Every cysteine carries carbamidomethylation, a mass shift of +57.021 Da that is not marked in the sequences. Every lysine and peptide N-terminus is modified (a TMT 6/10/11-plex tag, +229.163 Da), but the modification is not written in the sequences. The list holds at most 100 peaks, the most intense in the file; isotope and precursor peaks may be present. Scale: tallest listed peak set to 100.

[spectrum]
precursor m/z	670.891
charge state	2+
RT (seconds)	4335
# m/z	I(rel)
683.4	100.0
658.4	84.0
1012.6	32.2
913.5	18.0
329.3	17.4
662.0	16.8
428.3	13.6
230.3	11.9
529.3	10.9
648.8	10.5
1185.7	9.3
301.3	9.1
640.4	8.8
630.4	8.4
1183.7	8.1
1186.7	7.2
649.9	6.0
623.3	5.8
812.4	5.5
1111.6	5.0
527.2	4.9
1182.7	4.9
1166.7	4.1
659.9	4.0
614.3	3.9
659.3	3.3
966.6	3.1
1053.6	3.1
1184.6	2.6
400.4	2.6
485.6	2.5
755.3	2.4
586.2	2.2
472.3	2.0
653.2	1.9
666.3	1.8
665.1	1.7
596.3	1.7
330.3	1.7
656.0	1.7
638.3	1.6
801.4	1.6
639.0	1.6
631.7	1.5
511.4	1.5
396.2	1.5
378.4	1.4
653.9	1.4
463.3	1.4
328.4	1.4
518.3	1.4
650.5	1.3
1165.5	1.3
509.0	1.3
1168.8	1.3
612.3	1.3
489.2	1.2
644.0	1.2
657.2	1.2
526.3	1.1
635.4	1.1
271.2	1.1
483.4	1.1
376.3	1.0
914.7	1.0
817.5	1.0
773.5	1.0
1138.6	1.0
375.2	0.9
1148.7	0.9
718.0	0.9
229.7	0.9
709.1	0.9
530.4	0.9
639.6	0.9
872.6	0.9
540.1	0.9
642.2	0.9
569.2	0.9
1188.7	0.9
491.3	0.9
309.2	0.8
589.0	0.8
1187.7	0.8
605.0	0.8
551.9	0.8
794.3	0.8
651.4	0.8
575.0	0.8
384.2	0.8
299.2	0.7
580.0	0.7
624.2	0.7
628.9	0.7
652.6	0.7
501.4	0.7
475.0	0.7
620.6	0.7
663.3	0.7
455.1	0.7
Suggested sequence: VVTEPPNSLR
Confidence: secure
Mods: only the fixed ones; Chemical formula: C56[13C]4H102N15[15N]O18; Share of listed intensity explained: 69%; Bonds covered: 8 of 9; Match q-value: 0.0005; Protein: Dynein-1-alpha heavy chain (PAPYR_6141, A0ABQ8UIC2); Protein's organism: Paratrimastix pyriformis; Measured neutral mass: 1339.767 Da; Order not shown by the fragments: P6-N7
Assignments: y5 (586.2), y6 (683.4), y7 (812.4), y8 (913.5), y9 (1012.6), b1 (329.3), b2 (428.3), b3 (529.3), b4 (658.4), b5 (755.3), b7 (966.6), b8 (1053.6), b9 (1166.7), b4-H2O (640.4), a1 (301.3), a2 (400.4), a4 (630.4), precursor-H2O++ (662.0), b3 isotope (530.4), b4 isotope (659.3), y8 isotope (914.7)

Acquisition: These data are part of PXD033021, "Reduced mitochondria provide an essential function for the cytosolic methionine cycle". The biological material was derived from Paratrimastix pyriformis. The sample: material: cells; tmt channels: differential centrifugation subcellular fractions (LOPIT). Enzyme used for proteolysis: trypsin. Mass spectrometer: Orbitrap Fusion. Fragmentation method: CID. Fragment m/z values are accurate only to about 0.5.